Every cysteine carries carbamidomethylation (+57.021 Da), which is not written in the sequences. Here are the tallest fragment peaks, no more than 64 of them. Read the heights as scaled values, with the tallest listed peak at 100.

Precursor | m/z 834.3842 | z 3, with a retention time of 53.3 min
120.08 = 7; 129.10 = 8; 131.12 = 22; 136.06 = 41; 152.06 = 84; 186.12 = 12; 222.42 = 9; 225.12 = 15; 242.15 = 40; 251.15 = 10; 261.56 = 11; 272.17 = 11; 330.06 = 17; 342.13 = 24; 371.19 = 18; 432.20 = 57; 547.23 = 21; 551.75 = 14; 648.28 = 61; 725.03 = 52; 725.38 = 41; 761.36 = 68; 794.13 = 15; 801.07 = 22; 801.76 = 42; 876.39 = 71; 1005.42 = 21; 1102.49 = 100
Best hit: LQELNAHIVVS[Phospho]DPEDITDCPR
Posterior probability: 99%
Next best: n/a
Formula: C102H166N29O40PS
Species: Homo sapiens
Precursor neutral mass: 2500.131 Da
Residues whose order the peaks leave open: L1-Q2, L4-D12, P20-R21
Marked peaks:
- y2, 272.17
- y3, 432.20
- y4, 547.23
- y5, 648.28
- y6, 761.36
- y7, 876.39
- y8, 1005.42
- y9, 1102.49
- y9^2, 551.75
- b2, 242.15
- b3, 371.19
- b2-17, 225.12
- internal HI, 251.15
- internal DPE, 342.13

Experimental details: Sample from Homo sapiens. Recorded for this sample: material: cancer cell line. Digest: trypsin. Instrument = Q Exactive Plus.